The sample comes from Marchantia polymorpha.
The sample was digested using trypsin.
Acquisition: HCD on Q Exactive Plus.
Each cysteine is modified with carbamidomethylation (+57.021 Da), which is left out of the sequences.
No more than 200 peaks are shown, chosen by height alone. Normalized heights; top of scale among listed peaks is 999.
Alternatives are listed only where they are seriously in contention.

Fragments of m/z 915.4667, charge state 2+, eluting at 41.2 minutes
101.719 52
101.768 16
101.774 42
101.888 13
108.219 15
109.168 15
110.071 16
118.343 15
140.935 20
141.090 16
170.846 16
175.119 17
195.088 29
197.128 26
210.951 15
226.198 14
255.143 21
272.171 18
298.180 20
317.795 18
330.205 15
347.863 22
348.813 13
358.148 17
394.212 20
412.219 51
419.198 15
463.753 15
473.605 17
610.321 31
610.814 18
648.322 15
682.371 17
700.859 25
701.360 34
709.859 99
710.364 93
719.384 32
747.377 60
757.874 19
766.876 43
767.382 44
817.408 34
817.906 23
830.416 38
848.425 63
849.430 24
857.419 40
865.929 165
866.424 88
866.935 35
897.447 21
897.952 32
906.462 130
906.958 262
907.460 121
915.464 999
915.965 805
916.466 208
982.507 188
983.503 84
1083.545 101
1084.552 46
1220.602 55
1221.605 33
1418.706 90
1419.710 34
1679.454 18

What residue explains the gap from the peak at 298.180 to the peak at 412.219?
The residue matching the gap of 114.039 is asparagine (N), residue mass 114.043.

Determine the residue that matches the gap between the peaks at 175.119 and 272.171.
Difference 97.052, in line with proline (P) (residue mass 97.053).

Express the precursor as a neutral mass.
1828.919 Da, calculated as (m/z − 1.00728) × 2.

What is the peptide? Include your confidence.
VPTNPTHTPNLNNASPR - secure

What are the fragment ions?
175.12 = y1, 272.17 = y2, 982.51 = y9, 1083.55 = y10, 1220.60 = y11, 610.81 = y11^2+, 1418.71 = y13, 709.86 = y13^2+, 766.88 = y14^2+, 817.41 = y15^2+, 865.93 = y16^2+, 197.13 = b2, 298.18 = b3, 412.22 = b4, 610.32 = b6, 747.38 = b7, 848.43 = b8, 700.86 = b13^2+, 255.14 = y2-NH3, 701.36 = y13-NH3^2+, 757.87 = y14-H2O^2+, 857.42 = y16-NH3^2+, 394.21 = b4-H2O, 830.42 = b8-H2O, 719.38 = a7, 906.46 = precursor-H2O^2+, 906.96 = precursor-NH3^2+, 915.46 = precursor^2+, 110.07 = immonium H, 710.36 = y13^2+ iso1, 767.38 = y14^2+ iso1, 817.91 = y15^2+ iso1, 849.43 = b8 iso1, 866.42 = y16^2+ iso1, 907.46 = precursor-NH3^2+ iso1, 915.97 = precursor^2+ iso1, 916.47 = precursor^2+ iso2, 983.50 = y9 iso1, 1084.55 = y10 iso1, 1221.61 = y11 iso1, 1419.71 = y13 iso1

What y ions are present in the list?
y1, y2, y9, y10, y11, y13, y14, y15 and y16.

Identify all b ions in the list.
b2, b3, b4, b6, b7, b8 and b13.

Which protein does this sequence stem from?
Sec16 Sec23-binding domain-containing protein (AXG93_4259s1040, A0A176WS05), residues 156 to 172; number of other genes with the same peptide: 1.